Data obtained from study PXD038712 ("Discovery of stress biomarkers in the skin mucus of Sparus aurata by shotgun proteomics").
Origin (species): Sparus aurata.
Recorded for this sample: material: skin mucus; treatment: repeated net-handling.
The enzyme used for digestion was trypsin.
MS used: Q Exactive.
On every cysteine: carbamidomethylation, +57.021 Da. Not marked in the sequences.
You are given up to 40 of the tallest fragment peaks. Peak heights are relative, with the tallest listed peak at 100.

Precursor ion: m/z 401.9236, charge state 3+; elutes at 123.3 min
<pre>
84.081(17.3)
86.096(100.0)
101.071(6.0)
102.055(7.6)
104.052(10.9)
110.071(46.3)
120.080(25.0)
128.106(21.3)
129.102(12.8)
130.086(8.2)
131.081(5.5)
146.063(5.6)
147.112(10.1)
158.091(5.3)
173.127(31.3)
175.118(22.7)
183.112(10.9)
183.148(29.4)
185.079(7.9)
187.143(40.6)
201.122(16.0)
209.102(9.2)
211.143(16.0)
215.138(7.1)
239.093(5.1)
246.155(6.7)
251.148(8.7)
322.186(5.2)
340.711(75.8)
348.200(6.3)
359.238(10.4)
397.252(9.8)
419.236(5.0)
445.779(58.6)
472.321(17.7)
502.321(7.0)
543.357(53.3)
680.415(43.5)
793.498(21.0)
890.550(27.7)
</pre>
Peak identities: 86.096 = imm L/I, 110.071 = imm H, 158.091 = y1-NH3, 173.127 = a2, 175.118 = y1, 183.112 = b2-H2O, 183.148 = int(LP-CO), 187.143 = int(TL-CO), 201.122 = b2, 209.102 = int(HA), 211.143 = int(LP), 215.138 = int(TL), 246.155 = y2, 251.148 = int(LH), 322.186 = int(LHA), 340.711 = y6²⁺, 348.200 = int(PLH), 359.238 = y3, 397.252 = y7²⁺, 419.236 = int(PLHA), 445.779 = y8²⁺, 472.321 = y4, 502.321 = y9²⁺, 543.357 = y5, 680.415 = y6, 793.498 = y7, 890.550 = y8
Peptide: VTLPLHALLAR, confident, 99%
Modified residues: none
Chemical formula: C56H98N16O13
Calculated mass: 1202.7499 Da
Cleavages seen: 9 of 10
Protein: Protein FAM151A (FAM151A, A0A671XTI7)
Protein positions: 158-168
Species: Sparus aurata